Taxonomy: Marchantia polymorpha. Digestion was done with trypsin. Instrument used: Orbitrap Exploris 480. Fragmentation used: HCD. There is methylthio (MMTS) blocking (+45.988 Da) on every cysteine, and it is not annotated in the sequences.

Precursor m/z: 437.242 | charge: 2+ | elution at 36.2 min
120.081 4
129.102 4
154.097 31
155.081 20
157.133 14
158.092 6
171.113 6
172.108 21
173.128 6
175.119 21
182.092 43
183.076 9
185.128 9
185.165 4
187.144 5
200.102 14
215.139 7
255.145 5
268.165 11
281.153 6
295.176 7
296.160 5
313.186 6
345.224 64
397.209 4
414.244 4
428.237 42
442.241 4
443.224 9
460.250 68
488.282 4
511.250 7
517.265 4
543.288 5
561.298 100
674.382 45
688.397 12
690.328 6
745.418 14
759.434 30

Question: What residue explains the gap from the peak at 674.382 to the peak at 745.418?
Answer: The match is alanine (A): gap 71.036, residue mass 71.037.

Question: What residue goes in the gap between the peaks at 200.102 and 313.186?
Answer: That is a gap of 113.084, so it matches leucine or isoleucine (L/I) (residue mass 113.084).

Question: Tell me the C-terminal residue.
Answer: That is arginine (R).

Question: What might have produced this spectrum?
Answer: {"QAITN(deam)GLR": 0.99}

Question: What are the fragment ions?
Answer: 175.119 (y1); 345.224 (y3); 460.250 (y4); 561.298 (y5); 281.153 (y5 2+); 674.382 (y6); 745.418 (y7); 200.102 (b2); 313.186 (b3); 158.092 (y1-NH3); 442.241 (y4-H2O); 443.224 (y4-NH3); 543.288 (y5-H2O); 182.092 (b2-H2O); 183.076 (b2-NH3); 295.176 (b3-H2O); 296.160 (b3-NH3); 397.209 (b4-NH3); 511.250 (b5-H2O); 172.108 (a2); 428.237 (parent-H2O 2+); 157.133 (internal-AI-CO); 171.113 (internal-GL); 185.128 (internal-AI); 187.144 (internal-IT-CO); 215.139 (internal-IT)

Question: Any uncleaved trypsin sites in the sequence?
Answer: There are none.

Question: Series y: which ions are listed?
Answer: y1, y3, y4, y5, y6 and y7.